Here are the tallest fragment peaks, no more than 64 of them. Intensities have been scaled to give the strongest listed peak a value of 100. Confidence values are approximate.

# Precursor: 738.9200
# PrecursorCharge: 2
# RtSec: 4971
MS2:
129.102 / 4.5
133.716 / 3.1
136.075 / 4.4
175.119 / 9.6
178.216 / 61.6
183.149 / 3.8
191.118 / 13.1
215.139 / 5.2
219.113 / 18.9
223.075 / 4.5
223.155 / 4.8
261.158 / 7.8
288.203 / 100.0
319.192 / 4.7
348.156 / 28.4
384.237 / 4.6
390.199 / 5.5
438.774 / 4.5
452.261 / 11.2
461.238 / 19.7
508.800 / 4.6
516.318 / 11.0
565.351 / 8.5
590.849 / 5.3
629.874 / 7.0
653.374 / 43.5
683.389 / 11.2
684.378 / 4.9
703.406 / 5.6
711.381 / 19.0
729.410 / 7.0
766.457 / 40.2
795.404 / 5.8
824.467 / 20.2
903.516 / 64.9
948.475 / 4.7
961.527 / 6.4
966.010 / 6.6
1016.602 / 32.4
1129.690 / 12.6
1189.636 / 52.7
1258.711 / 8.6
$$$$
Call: AFELLHLHLDLR
Assignment confidence: 0.99
Molecular formula: C69H109N19O17
Precursor error: +0.4 ppm
Intensity explained: 76%
Backbone bonds with an ion: 10 of 11
From protein: Aminopeptidase B (RNPEP, Q9H4A4)
Species: Homo sapiens
Precursor neutral mass: 1475.825 Da
Order not fixed by the main ion series: L9-D10
Assigned peaks: 288.203 is y2+, 903.516 is y7+, 1189.636 is b10+, 653.374 is y5+, 766.457 is y6+, 1016.602 is y8+, 348.156 is b3+, 824.467 is b7+, 461.238 is b4+, 711.381 is b6+, 219.113 is b2+, 191.118 is a2+, 1129.690 is y9+, 452.261 is y7++, 683.389 is a6+, 516.318 is y4+, 175.119 is y1+, 565.351 is y9++, 961.527 is b8+, 703.406 is y11++, 508.800 is y8++

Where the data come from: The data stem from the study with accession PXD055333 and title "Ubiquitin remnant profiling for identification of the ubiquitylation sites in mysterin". The sample was obtained from Homo sapiens. The sample: strain: HEK293T; material: cells; extract: K-ε-GG ubiquitin remnant peptide enrichment. The sample was digested using trypsin. Tandem mass spectra were obtained on Orbitrap Fusion Lumos by means of HCD fragmentation.